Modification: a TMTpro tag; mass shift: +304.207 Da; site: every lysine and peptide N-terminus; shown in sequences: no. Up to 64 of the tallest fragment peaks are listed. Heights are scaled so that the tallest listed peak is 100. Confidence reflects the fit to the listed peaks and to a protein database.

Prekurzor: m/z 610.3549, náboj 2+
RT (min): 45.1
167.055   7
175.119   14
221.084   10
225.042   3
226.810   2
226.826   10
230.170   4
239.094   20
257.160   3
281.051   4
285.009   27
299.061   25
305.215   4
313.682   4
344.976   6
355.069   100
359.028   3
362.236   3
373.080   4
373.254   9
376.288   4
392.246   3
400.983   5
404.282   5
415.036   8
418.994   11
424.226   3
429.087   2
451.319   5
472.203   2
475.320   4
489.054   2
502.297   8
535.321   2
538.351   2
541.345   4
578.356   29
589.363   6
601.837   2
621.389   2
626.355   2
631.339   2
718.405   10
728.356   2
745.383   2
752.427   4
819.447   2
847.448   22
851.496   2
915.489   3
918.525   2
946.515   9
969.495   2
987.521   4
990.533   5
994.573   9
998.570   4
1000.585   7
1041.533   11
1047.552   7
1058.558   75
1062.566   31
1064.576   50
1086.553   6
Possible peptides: {"GINEEVVR": "90%"}
Formula: C46[13C]7H91N13[15N]2O17
Theoretical neutral mass: 1218.6893 Da
Bonds covered: 7 of 7
Observed mass: 1218.695 Da
Order not fixed by the main ion series: none
Fragment matches: {"175.119": "y1", "257.160": "y2-NH3", "305.215": "whole tag", "362.236": "b1", "373.254": "y3", "475.320": "b2", "502.297": "y4", "589.363": "b3", "601.837": "p-NH3++", "631.339": "y5", "718.405": "b4", "728.356": "y6-NH3", "745.383": "y6", "819.447": "a5", "847.448": "b5", "918.525": "a6", "946.515": "b6"}

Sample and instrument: Peptides were produced with trypsin as the protease. MS/MS acquired on Orbitrap Fusion Lumos.